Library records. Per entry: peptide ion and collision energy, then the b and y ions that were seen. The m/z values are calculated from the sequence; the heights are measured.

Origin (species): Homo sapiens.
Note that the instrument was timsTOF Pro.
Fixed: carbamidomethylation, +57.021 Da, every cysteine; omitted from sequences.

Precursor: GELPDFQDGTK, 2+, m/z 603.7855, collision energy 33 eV
{305.182, 52} y3
{420.209, 100} y4
{548.267, 31} y5
{695.336, 47} y6
{810.363, 42} y7
{907.416, 58} y8
{1020.500, 40} y9

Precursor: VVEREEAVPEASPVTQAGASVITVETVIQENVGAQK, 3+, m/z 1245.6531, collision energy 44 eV
{403.230, 97} y4
{616.341, 56} y6
{745.384, 31} y7
{758.404, 79} y14++
{813.410, 80} b7
{814.946, 85} y15++
{873.442, 48} y8
{912.479, 59} b8
{960.987, 100} b19++
{986.527, 10} y9
{1110.579, 54} b22++
{1138.574, 70} b10
{1186.643, 35} y11
{1220.158, 50} y24++
{1275.158, 49} b25++
{1315.685, 53} y12

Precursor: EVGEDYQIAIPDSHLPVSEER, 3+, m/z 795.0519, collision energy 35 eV
{286.140, 60} b3
{520.236, 58} y4
{527.270, 88} y9++
{530.209, 34} b5
{633.310, 80} y11++
{689.852, 34} y12++
{716.357, 58} y6
{725.370, 100} y13++
{781.912, 71} y14++
{829.441, 34} y7
{845.942, 45} y15++
{927.473, 50} y16++
{975.976, 29} b18++
{984.987, 32} y17++
{1078.019, 49} y19++
{1168.559, 13} y10
{1265.612, 14} y11

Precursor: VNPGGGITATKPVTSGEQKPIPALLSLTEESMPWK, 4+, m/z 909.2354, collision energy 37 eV
{333.192, 42} y2
{430.245, 43} y3
{561.285, 38} y4
{595.320, 20} b7
{604.287, 22} y10++
{648.317, 40} y5
{660.829, 50} y11++
{777.360, 32} y6
{906.403, 48} y7
{906.484, 100} y16++
{996.547, 56} b11
{1007.450, 31} y8
{1157.642, 64} b24++

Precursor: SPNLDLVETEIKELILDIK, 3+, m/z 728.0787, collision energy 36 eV
{260.197, 44} y2
{299.135, 50} b3
{375.224, 60} y3
{412.219, 38} b4
{486.310, 100} y8++
{488.308, 58} y4
{527.246, 34} b5
{542.852, 40} y9++
{601.392, 50} y5
{607.374, 36} y10++
{640.330, 15} b6
{714.476, 55} y6
{722.419, 93} y12++
{734.880, 78} b13++
{739.398, 45} b7
{771.953, 79} y13++
{791.422, 44} b14++
{828.495, 95} y14++
{843.519, 23} y7
{886.009, 54} y15++
{942.551, 64} y16++
{962.020, 65} b17++
{969.489, 24} b9
{971.614, 37} y8
{999.572, 29} y17++
{1084.698, 40} y9
{1098.531, 78} b10
{1443.830, 35} y12

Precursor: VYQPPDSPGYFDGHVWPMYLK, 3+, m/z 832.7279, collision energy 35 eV
{391.198, 46} b3
{423.260, 30} y3
{488.250, 48} b4
{565.794, 86} y9++
{651.353, 13} y5
{696.842, 61} y11++
{837.433, 45} y6
{855.411, 41} y14++
{898.927, 39} y15++
{923.415, 32} b16++
{941.436, 47} b9
{1004.967, 37} y17++
{1053.493, 100} y18++
{1118.994, 45} b19++

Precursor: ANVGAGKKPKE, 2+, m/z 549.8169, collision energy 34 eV
{373.208, 87} y3
{501.303, 60} y4
{629.398, 56} y5
{686.420, 60} y6
{757.457, 93} y7
{814.478, 100} y8
{913.547, 31} y9

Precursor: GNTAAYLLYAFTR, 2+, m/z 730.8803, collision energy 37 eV
{273.119, 62} b3
{415.194, 32} b5
{423.235, 29} y3
{494.272, 23} y4
{578.257, 32} b6
{657.336, 59} y5
{691.341, 41} b7
{770.420, 100} y6
{883.504, 75} y7
{1038.526, 60} b10
{1046.567, 51} y8
{1117.604, 50} y9
{1188.641, 39} y10

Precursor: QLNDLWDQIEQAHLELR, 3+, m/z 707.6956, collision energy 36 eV
{288.203, 51} y2
{417.246, 37} y3
{498.267, 43} y8++
{530.330, 40} y4
{618.838, 100} y10++
{667.389, 68} y5
{676.352, 71} y11++
{738.426, 38} y6
{770.383, 63} b6
{866.484, 56} y7
{883.447, 45} y14++
{940.469, 38} y15++
{995.527, 48} y8
{1236.670, 42} y10

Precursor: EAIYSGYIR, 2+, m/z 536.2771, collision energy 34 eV
{314.171, 62} b3
{508.288, 34} y4
{595.320, 73} y5
{758.383, 75} y6
{871.467, 100} y7

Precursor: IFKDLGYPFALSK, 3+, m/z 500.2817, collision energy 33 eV
{331.697, 100} y6++
{347.229, 90} y3
{418.266, 100} y4
{565.334, 63} y5
{662.387, 89} y6
{674.387, 54} b6

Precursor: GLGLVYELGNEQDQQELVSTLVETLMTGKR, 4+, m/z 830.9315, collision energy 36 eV
{228.134, 84} b3
{341.218, 23} b4
{360.235, 43} y3
{440.287, 66} b5
{592.324, 46} y5
{668.369, 100} y12++
{705.408, 36} y6
{717.903, 88} y13++
{732.393, 49} b7
{774.445, 44} y14++
{806.455, 66} y7
{838.966, 80} y15++
{845.477, 42} b8
{902.995, 81} y16++
{935.498, 52} y8
{1016.541, 75} b10
{1024.538, 48} y18++
{1034.566, 38} y9
{1147.650, 40} y10
{1388.669, 40} b13